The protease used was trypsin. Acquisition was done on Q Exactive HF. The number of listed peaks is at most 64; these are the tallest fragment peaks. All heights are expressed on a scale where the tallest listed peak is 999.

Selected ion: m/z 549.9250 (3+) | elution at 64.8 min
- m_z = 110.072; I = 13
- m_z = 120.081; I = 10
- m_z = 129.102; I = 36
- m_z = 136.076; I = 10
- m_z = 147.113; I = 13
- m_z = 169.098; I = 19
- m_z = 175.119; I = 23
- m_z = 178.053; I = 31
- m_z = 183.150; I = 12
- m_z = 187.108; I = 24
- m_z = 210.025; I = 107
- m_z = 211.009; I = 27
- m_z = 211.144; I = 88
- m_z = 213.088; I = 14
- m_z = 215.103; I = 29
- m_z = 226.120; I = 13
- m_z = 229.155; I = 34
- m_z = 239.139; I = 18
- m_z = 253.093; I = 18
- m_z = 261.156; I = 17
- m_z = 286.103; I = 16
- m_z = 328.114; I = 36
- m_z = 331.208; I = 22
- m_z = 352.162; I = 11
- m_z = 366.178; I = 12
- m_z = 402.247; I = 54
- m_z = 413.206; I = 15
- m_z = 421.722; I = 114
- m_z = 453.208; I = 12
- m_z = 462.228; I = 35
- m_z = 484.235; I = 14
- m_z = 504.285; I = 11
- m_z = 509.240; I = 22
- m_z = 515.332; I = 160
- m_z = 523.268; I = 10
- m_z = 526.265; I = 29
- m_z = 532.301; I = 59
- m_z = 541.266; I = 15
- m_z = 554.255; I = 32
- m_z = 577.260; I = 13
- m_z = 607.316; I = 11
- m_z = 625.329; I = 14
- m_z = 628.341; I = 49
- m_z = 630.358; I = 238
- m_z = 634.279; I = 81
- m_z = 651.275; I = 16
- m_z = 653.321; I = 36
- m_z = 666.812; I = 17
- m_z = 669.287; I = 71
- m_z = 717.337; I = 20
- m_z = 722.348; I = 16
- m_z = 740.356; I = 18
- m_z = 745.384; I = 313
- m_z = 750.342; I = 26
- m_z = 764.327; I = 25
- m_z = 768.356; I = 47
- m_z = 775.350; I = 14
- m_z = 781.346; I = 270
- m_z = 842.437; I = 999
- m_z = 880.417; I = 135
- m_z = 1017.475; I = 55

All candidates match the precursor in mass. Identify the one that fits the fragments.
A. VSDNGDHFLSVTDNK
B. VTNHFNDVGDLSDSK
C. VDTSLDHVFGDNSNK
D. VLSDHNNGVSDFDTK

C
The b and y ions that match come to 3 for A, 1 for B, 13 for C and 1 for D.

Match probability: 99%
Fragment ions:
147.113  y1
261.156  y2
462.228  y4
577.260  y5
634.279  y6
781.346  y7
880.417  y8
1017.475  y9
509.240  y9 2+
666.812  y12 2+
717.337  y13 2+
215.103  b2
768.356  b7
129.102  y1-H2O
764.327  y7-NH3
750.342  b7-H2O
187.108  a2
740.356  a7
352.162  internal DHV
366.178  internal LDH
453.208  internal SLDH
110.072  imm H
120.081  imm F